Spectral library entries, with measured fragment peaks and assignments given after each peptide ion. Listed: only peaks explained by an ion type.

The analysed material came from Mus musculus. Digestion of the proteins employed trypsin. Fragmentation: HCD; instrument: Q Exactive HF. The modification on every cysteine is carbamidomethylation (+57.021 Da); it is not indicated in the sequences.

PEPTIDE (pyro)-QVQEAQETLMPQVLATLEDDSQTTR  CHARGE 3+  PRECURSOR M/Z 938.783
175.12	74	y1
215.14	111	TL internal
226.12	666	PQ internal
240.10	263	QE-H2O internal
258.11	789	QE internal
325.19	570	PQV internal
329.14	339	QEA internal
339.17	960	b3
377.21	84	y3
438.27	102	PQVL internal
468.21	999	b4
539.25	441	b5
592.31	323	y5
667.31	77	b6
707.33	269	y6
796.34	220	b7
822.36	385	y7
879.38	105	b8-H2O
951.40	627	y8
992.46	264	b9-H2O
993.45	78	b9-NH3
1064.48	310	y9
1165.53	502	y10
1236.56	599	y11
1349.64	212	y12
1448.72	114	y13
1673.82	288	y15
Est. probability: 98%

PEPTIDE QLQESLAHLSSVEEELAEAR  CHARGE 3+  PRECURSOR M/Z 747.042
175.12	597	y1
209.10	183	AH internal
214.15	660	a2
224.14	231	b2-H2O
225.12	239	b2-NH3
241.08	302	EE-H2O internal
242.15	249	b2
246.16	543	y2
258.11	183	QE internal
259.09	237	EE internal
353.18	345	b3-NH3
375.20	265	y3
445.23	282	b8-H2O^2+
446.23	462	y4
559.32	464	y5
688.36	467	y6
735.36	188	y13^2+
752.39	480	b7-H2O
817.40	537	y7
946.45	645	y8
990.98	180	y18-NH3^2+
1045.52	237	y9
1132.54	418	y10
1219.58	999	y11
1332.66	474	y12
Est. probability: 99%

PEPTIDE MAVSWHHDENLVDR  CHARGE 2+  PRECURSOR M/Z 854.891
159.09	145	imm. W
175.09	180	a2
175.12	709	y1
187.11	80	VS internal
203.08	518	b2
258.14	78	AVS internal
275.12	107	HH internal
290.15	99	y2
302.15	169	b3
324.15	99	WH internal
371.17	124	b4-H2O
389.18	147	b4
499.24	237	y8^2+
567.77	406	y9^2+
616.34	163	y5
660.81	103	y10^2+
684.33	129	a6
704.32	225	y11^2+
712.32	134	b6
745.38	390	y6
753.85	103	y12^2+
846.38	105	parent-NH3^2+
860.41	481	y7
997.47	999	y8
1134.52	555	y9
1407.63	172	y11
Est. probability: 99%

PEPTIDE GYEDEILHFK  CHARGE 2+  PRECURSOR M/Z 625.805
120.08	187	imm. F
129.10	110	y1-H2O
130.09	56	y1-NH3
136.08	927	imm. Y
147.11	84	y1
193.10	999	a2
221.09	200	b2
245.08	55	ED internal
251.15	89	LH internal
257.14	48	HF-CO internal
285.13	121	HF internal
294.18	120	y2
358.16	44	DEI internal
374.12	41	EDE internal
431.24	210	y3
544.32	106	y4
657.40	42	y5
786.45	57	y6
901.47	115	y7
1030.52	116	y8
1250.60	46	parent
Est. probability: 99%

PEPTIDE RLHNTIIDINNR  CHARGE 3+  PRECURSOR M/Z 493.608
158.09	170	y1-NH3
175.12	984	y1
204.13	190	b3^2+
251.15	343	LH internal
261.15	647	b4^2+
289.16	187	y2
302.67	550	b5-H2O^2+
311.67	533	b5^2+
407.25	477	b3
516.29	762	y4
604.32	179	b5-H2O
622.34	353	b5
631.31	845	y5
744.40	999	y6
Est. probability: 99%